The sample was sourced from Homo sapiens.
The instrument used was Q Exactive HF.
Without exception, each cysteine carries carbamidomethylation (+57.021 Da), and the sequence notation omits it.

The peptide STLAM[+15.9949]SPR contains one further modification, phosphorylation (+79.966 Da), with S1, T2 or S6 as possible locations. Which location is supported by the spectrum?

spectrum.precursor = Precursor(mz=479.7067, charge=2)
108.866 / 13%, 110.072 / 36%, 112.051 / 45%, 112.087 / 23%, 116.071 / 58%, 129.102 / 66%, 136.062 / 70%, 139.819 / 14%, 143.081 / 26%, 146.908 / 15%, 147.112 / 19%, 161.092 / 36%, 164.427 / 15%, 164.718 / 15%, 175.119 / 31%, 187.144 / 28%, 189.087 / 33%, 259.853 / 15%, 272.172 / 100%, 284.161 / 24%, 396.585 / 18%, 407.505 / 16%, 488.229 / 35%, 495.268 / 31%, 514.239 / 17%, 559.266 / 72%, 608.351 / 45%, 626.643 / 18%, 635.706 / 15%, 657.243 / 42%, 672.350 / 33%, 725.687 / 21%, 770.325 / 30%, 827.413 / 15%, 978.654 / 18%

The peptide is STLAM[+15.9949]S[+79.9663]PR, with the modification on S6. b(2) at 189.087, y(5) at 657.243 and y(6) at 770.325 can be explained by S6 but not by T2. The observation of b(2) at 189.087, y(5) at 657.243 and y(6) at 770.325 is consistent with S6 and inconsistent with S1.

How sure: 85%
Also possible: STLMS[+79.9663]SPR (confidence 10%)
Fragment ions, taking the likeliest candidate: y(2) = 272.172; y(5)-H3PO4 = 559.266; y(5) = 657.243; a(2) = 161.092; y(4)-H3PO4 = 488.229; b(2) = 189.087; y(6)-H3PO4 = 672.350; y(1) = 175.119; y(6) = 770.325; b(3)-H2O = 284.161; Imm-R-NH3 = 112.087